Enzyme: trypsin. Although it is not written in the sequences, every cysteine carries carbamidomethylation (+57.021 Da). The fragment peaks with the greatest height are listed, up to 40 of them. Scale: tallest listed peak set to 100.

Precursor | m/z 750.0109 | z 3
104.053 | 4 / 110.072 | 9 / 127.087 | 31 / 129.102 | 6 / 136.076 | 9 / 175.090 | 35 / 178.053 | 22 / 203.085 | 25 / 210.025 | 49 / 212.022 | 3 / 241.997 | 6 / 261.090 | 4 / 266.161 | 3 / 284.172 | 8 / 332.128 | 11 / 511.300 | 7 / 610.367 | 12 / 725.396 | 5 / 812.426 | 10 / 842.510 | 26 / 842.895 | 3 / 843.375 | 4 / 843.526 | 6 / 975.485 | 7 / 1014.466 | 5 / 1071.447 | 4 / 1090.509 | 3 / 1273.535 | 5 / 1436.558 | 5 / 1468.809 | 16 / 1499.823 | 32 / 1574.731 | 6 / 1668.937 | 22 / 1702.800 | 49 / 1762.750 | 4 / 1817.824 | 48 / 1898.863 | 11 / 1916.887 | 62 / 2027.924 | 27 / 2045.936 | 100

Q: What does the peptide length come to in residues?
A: Residue count: 20.

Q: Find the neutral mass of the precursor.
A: 2247.011 Da; that is (m/z − 1.00728) times 3.

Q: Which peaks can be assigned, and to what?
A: 284.172 [y2 +HK]; 511.300 [y5 +GGL]; 610.367 [y6 +V]; 725.396 [y7 +D]; 812.426 [y8 +S]; 975.485 [y9 +Y]; 1090.509 [y10 +D]; 1702.800 [y15]; 1817.824 [y16 +D]; 1916.887 [y17 +V]; 2045.936 [y18 +E]; 203.085 [b2 +AM]; 332.128 [b3 +E]; 1273.535 [b11]; 129.102 [y1-H2O]; 266.161 [y2-H2O]; 842.895 [y15-H2O^2]; 2027.924 [y18-H2O]; 1014.466 [y18-H2O^2]; 175.090 [a2]; 261.090 [int. ME]; 104.053 [immonium M]; 110.072 [immonium H]; 136.076 [immonium Y]

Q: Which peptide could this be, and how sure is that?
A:
#1 AMEVDERPTEDYSDVGGLHK (0.99)

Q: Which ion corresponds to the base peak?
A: Peak at m/z 2045.936, assigned y18: the last 18 residues (EVDERPTEDYSDVGGLHK), charge 1+.